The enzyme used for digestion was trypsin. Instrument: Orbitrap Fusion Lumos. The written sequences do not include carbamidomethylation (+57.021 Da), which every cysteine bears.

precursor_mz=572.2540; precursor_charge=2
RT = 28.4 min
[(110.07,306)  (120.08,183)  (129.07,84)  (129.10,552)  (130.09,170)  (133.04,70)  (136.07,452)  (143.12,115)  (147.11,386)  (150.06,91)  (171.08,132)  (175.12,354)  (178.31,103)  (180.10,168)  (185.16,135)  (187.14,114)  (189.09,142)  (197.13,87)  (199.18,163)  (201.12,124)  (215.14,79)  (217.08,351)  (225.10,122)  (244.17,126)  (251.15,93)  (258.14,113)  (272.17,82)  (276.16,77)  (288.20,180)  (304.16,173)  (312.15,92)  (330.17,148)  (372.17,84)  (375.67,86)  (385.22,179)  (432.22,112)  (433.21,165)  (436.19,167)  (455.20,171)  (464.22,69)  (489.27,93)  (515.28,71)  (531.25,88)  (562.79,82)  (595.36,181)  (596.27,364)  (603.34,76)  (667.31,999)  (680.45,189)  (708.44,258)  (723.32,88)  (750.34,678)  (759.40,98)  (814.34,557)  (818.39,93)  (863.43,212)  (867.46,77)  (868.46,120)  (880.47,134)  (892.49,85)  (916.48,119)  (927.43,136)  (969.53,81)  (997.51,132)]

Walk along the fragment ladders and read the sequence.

A neutral mass of 1142.493 Da follows from the precursor at m/z 572.2540 with charge 2+.

y fragments, read from the C-terminus, starting with one water and one proton (19.018):
y1 175.12: +156.10 = R
y2 304.16: +129.04 = E
y3 433.21: +129.05 = E
y4 596.27: +163.06 = Y
y5 667.31: +71.04 = A
y6 814.34: +147.03 = M(+15.99)
y7 927.43: +113.09 = L/I
Gap from the last y ion to MH+: 216.07 = a gap, perhaps D + T, or E + S

Beginning at a proton (1.007), read the b ions from the N-terminus:
b2 217.08: +216.07 = a gap, perhaps D + T, or E + S
b3 330.17: +113.09 = L/I

Reading, N- to C-terminus: {216.07}LM(ox)AYEER (unresolved stretches are given as masses). Leu and Ile weigh the same, so both are written L.

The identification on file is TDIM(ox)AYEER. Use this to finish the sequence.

216.07 = TD (calculated 216.075)
Calculated mass 1142.491 Da; observed 1142.493 Da.

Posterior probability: 0.99
Interpreted peaks: 136.07 is Y immonium; 175.12 is y1; 189.09 is a2; 217.08 is b2; 304.16 is y2; 312.15 is b3-18; 330.17 is b3; 432.22 is y7-64(2+); 433.21 is y3; 464.22 is y7(2+); 596.27 is y4; 667.31 is y5; 750.34 is y6-64; 814.34 is y6; 863.43 is y7-64; 927.43 is y7